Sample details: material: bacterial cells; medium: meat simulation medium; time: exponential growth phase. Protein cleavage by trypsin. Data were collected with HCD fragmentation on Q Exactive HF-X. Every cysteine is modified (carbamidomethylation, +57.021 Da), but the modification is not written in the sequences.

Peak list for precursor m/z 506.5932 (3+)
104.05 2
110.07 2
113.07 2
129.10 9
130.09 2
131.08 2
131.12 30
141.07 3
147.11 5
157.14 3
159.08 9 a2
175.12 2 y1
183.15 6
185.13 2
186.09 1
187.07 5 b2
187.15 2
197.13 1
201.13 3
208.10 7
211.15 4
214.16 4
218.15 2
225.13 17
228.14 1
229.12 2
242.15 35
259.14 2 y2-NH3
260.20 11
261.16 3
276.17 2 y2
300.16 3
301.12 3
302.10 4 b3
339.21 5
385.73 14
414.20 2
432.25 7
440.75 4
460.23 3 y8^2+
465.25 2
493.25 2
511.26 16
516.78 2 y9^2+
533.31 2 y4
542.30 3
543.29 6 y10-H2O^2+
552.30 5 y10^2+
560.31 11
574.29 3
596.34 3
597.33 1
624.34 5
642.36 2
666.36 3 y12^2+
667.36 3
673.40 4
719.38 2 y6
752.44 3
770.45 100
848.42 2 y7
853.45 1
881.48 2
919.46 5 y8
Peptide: DADIAIAEADKETR [good]
PTMs: none
Calculated mass: 1516.7369 Da
Precursor error: +13.7 ppm
Matched intensity: 13%
Bonds covered: 10 of 13
Neutral mass: 1516.758 Da
Probably mixed in: IQPIQGDLK (2+), giving y1 = 147.11, b2 = 242.15, y2 = 260.20, b3 = 339.21, y4 = 432.25, y5 = 560.31, y6 = 673.40, y7 = 770.45